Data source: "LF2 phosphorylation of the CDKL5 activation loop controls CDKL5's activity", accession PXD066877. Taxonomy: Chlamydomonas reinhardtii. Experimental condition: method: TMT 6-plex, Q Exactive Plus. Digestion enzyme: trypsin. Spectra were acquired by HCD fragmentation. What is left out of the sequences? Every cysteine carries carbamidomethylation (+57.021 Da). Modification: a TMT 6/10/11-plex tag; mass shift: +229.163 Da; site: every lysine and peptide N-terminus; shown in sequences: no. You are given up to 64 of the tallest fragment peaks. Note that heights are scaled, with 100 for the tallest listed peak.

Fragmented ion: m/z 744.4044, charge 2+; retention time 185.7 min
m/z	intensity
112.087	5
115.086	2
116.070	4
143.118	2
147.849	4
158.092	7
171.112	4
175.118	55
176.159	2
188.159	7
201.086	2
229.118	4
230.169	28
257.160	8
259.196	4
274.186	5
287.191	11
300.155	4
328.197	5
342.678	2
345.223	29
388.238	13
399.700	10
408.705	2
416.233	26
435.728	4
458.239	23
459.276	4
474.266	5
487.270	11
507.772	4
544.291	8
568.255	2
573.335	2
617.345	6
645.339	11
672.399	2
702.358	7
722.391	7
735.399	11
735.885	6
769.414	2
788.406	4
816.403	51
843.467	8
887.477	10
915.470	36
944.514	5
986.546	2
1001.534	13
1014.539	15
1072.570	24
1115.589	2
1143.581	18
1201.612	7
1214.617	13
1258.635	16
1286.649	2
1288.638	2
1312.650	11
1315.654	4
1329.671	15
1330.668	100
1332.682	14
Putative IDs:
  GEAGTGNVVEAVR (near certain, 99%)
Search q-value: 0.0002
Protein: pyridoxal 5'-phosphate synthase (glutamine hydrolyzing) (CHLRE_15g643550v5, A0A2K3CWZ6)
Location: 153-165
Neutral mass: 1486.794 Da
Order not shown by the fragments: none
What each peak is:
* 175.118 = y1
* 816.403 = b7
* 915.470 = b8
* 345.223 = y3
* 230.169 = tag ion
* 416.233 = b2
* 1072.570 = y11
* 1143.581 = b10
* 1014.539 = b9
* 1214.617 = b11
* 1001.534 = y10
* 388.238 = a2
* 735.399 = p-H2O²⁺
* 287.191 = b1
* 645.339 = b5
* 487.270 = b3
* 887.477 = a8
* 544.291 = b4
* 843.467 = y8
* 257.160 = y2-NH3
* 158.092 = y1-NH3
* 702.358 = b6
* 1201.612 = y12
* 617.345 = a5
* 735.885 = p-NH3²⁺
* 944.514 = y9
* 112.087 = imm R-NH3
* 328.197 = y3-NH3
* 474.266 = y4
* 274.186 = y2
* 259.196 = a1
* 459.276 = a3
* 788.406 = a7
* 229.118 = int VE
* 171.112 = int AV
* 300.155 = int VEA
* 573.335 = y5
* 986.546 = a9
* 769.414 = y7-NH3
* 143.118 = int AV-CO
* 672.399 = y6
* 1115.589 = a10
* 201.086 = int EA